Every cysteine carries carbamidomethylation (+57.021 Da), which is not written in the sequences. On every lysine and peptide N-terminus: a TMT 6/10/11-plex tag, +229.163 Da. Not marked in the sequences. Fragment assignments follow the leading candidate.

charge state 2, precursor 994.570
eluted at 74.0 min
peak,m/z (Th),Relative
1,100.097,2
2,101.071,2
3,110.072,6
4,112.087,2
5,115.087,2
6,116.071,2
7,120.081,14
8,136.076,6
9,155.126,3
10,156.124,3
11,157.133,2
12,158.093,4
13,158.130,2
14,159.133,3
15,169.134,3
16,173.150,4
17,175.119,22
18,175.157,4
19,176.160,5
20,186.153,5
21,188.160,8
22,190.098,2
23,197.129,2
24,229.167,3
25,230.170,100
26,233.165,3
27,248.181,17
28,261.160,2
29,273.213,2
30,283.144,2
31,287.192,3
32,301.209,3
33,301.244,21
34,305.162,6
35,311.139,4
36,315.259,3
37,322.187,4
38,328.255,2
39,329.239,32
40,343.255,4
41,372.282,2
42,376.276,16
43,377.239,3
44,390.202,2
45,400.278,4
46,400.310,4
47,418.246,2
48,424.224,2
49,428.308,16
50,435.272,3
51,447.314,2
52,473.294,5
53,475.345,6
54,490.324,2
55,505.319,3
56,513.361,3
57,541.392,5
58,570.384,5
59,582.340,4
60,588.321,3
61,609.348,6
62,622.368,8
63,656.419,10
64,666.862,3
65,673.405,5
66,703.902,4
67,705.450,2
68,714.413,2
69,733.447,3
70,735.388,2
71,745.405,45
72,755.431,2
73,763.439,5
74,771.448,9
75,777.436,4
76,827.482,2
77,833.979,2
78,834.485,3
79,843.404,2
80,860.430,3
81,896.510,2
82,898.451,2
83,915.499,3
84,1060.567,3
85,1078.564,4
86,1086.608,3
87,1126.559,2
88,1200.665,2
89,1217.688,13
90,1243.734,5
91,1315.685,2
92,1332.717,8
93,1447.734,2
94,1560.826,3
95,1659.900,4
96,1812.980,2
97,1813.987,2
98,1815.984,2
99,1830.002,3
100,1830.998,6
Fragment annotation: 175.119 y1 +R, 322.187 y2 +F, 435.272 y3 +L, 582.340 y4 +F, 745.405 y5 +Y, 860.430 y6 +D, 1217.688 y7 +K, 609.348 y7^2, 1332.717 y8 +D, 666.862 y8^2, 1447.734 y9 +D, 1560.826 y10 +L, 1659.900 y11 +V, 329.239 b1 +V, 428.308 b2 +V, 541.392 b3 +L, 656.419 b4 +D, 771.448 b5 +D, 1243.734 b7 +KD, 622.368 b7^2, 703.902 b8^2 +Y, 777.436 b9^2 +F, 833.979 b10^2 +L, 158.093 y1-NH3, 305.162 y2-NH3, 418.246 y3-NH3, 843.404 y6-NH3, 1200.665 y7-NH3, 1315.685 y8-NH3, 301.244 a1, 400.310 a2, 233.165 internal FL-CO, 261.160 internal FL, 283.144 internal YF-CO, 311.139 internal YF, 424.224 internal YFL, 473.294 internal DK, 588.321 internal DDK, 112.087 imm R-NH3, 120.081 imm F, 136.076 imm Y, 230.170 tag ion, 834.485 b10^2 isotope
Top candidate: VVLDDKDYFLFR
Chance of being right: 0.99
Elemental formula: C89[13C]8H148N18[15N]2O24
Calculated mass: 1987.1184 Da
Matched intensity: 67%
Order not shown by the fragments: none

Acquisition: Source species: Mus musculus. Conditions of this sample: material: skeletal muscle. Protease: trypsin. The instrument was Q Exactive HF.